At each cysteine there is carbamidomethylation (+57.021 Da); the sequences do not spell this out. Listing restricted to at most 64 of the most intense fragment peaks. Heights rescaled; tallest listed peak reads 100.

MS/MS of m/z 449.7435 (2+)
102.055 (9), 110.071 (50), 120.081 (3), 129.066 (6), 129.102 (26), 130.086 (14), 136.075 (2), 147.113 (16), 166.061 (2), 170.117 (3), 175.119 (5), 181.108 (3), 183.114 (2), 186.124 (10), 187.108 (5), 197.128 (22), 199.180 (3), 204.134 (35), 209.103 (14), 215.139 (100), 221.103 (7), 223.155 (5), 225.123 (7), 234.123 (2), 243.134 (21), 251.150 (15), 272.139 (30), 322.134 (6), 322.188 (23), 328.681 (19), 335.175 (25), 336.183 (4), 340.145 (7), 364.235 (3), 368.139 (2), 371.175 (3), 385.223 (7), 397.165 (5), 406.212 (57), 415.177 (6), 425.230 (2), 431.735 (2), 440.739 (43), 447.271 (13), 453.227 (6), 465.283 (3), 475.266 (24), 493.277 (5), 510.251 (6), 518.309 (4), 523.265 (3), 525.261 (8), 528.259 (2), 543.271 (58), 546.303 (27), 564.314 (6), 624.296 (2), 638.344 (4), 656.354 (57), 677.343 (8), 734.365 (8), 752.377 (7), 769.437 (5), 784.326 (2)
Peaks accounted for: 147.113 = y(1) +K; 204.134 = y(2) +G; 335.175 = y(3) +M; 406.212 = y(4) +A; 543.271 = y(5) +H; 272.139 = y(5)(2+); 656.354 = y(6) +L; 328.681 = y(6)(2+); 769.437 = y(7) +I; 385.223 = y(7)(2+); 243.134 = b(2) +EI; 493.277 = b(4) +LH; 564.314 = b(5) +A; 752.377 = b(7) +MG; 129.102 = y(1)-H2O; 130.086 = y(1)-NH3; 186.124 = y(2)-H2O; 187.108 = y(2)-NH3; 225.123 = b(2)-H2O; 475.266 = b(4)-H2O; 546.303 = b(5)-H2O; 677.343 = b(6)-H2O; 734.365 = b(7)-H2O; 102.055 = a(1); 215.139 = a(2); 465.283 = a(4); 440.739 = precursor-H2O(2+); 181.108 = int(HA-CO); 209.103 = int(HA); 223.155 = int(LH-CO); 251.150 = int(LH); 322.188 = int(LHA); 340.145 = int(HAM); 364.235 = int(ILH); 397.165 = int(HAMG); 453.227 = int(LHAM); 110.071 = Imm-H
Best match: EILHAMGK (almost certain)
Mods: none
Elemental formula: C39H67N11O11S
Matched intensity: 86%
Protein match: Amine oxidase [flavin-containing] B (MAOB, P27338)
Protein positions: 449-456
Species: Homo sapiens
Observed mass: 897.472 Da
Order not shown by the fragments: none

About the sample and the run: The sample under study is from Homo sapiens. Conditions of this sample: material: retinal pigment epithelium, organelle-enriched fraction; clinical group: no AMD (Minnesota Grading System stage 1). Enzyme used for proteolysis: trypsin. MS/MS acquired on Orbitrap Fusion Lumos.